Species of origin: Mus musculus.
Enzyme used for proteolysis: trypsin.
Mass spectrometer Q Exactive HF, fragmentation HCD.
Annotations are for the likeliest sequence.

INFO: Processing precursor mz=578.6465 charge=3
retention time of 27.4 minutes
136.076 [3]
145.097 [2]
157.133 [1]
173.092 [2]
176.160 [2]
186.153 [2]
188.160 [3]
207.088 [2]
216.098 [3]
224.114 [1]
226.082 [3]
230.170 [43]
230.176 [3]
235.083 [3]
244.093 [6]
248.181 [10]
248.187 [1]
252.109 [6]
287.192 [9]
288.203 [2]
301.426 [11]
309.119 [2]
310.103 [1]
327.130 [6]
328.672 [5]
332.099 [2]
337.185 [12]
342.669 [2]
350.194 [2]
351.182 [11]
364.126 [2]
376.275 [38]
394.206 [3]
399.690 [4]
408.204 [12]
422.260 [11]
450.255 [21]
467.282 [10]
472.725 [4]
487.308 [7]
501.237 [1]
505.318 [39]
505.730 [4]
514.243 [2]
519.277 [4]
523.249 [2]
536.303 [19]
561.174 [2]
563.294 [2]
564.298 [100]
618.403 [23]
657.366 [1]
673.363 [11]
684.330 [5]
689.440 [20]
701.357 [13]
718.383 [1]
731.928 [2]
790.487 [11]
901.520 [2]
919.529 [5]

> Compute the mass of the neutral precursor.
1732.918 Da; that is (m/z − 1.00728) times 3.

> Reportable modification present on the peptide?
Yes, the following: a TMT 6/10/11-plex tag on the N-terminus and a TMT 6/10/11-plex tag on K11.

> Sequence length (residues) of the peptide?
Residue count: 11.

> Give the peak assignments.
376.275 -> y1 | 505.318 -> y2 | 618.403 -> y3 | 689.440 -> y4 | 790.487 -> y5 | 919.529 -> y6 | 287.192 -> b1 | 450.255 -> b2 | 564.298 -> b3 | 701.357 -> b4 | 351.182 -> b4++ | 408.204 -> b5++ | 472.725 -> b6++ | 523.249 -> b7++ | 487.308 -> y2-H2O | 901.520 -> y6-H2O | 684.330 -> b4-NH3 | 342.669 -> b4-NH3++ | 399.690 -> b5-NH3++ | 514.243 -> b7-H2O++ | 422.260 -> a2 | 536.303 -> a3 | 673.363 -> a4 | 145.097 -> int TA-CO | 173.092 -> int TA | 216.098 -> int NE-CO | 224.114 -> int NH-CO | 226.082 -> int NE-H2O | 244.093 -> int NE | 252.109 -> int NH | 136.076 -> Y immonium | 230.170 -> tag ion

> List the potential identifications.
(tmt)-GYNHNETALEK(tmt) - 0.99

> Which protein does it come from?
Adhesion G protein-coupled receptor L3 (Adgrl3, Q80TS3), residues 1315 to 1325.

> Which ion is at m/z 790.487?
The annotation at m/z 790.487 is y5, which stands for the last 5 residues (TALEK), charge 1+.